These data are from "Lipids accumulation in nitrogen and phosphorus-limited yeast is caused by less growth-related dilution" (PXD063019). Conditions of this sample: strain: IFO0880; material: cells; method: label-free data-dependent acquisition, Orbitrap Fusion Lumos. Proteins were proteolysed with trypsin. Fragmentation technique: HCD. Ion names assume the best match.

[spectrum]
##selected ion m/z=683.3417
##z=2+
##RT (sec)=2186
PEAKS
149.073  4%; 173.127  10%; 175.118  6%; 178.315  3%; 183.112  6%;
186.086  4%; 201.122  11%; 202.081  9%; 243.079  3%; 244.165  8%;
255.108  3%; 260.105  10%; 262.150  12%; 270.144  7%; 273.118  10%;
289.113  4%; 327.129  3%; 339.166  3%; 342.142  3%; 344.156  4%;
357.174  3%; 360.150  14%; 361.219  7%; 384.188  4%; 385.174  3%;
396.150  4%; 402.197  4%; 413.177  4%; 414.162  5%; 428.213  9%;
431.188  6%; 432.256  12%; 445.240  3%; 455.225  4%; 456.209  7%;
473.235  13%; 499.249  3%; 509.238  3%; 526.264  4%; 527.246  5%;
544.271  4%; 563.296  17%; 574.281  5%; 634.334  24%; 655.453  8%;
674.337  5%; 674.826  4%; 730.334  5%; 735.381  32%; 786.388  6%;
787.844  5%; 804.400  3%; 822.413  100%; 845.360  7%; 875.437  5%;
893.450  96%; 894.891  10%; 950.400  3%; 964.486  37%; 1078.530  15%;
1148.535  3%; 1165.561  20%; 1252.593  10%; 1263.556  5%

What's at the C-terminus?
It is arginine (R).

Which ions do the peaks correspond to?
175.118 y(1) +R, 262.150 y(2) +S, 361.219 y(3) +V, 432.256 y(4) +A, 563.296 y(5) +M, 634.334 y(6) +A, 735.381 y(7) +T, 822.413 y(8) +S, 893.450 y(9) +A, 964.486 y(10) +A, 1078.530 y(11) +N, 1165.561 y(12) +S, 1252.593 y(13) +S, 201.122 b(2) +LS, 402.197 b(4) +SN, 473.235 b(5) +A, 544.271 b(6) +A, 804.400 y(8)-H2O, 875.437 y(9)-H2O, 1148.535 y(12)-NH3, 574.281 y(12)-H2O^2, 183.112 b(2)-H2O, 270.144 b(3)-H2O, 384.188 b(4)-H2O, 385.174 b(4)-NH3, 455.225 b(5)-H2O, 456.209 b(5)-NH3, 526.264 b(6)-H2O, 527.246 b(6)-NH3, 173.127 a(2), 445.240 a(5), 674.337 precursor-H2O^2, 674.826 precursor-NH3^2, 186.086 internal NA, 202.081 internal SN, 255.108 internal SNA-H2O, 273.118 internal SNA, 289.113 internal SSN, 344.156 internal SNAA, 360.150 internal SSNA

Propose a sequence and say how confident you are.
LSSNAASTAMAVSR 0.99

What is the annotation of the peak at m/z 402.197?
At m/z 402.197 the ion is b(4), which denotes the first 4 residues (LSSN), charge 1+.

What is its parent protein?
20S cyclosome subunit BimA/Nuc2/Cdc27 (Rt10032_c08g3474, A0A511KGF6, Rhodotorula toruloides), residues 496 to 509; the same sequence is also encoded elsewhere (other genes: 2).

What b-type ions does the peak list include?
b2, b4, b5 and b6.

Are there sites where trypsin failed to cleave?
None.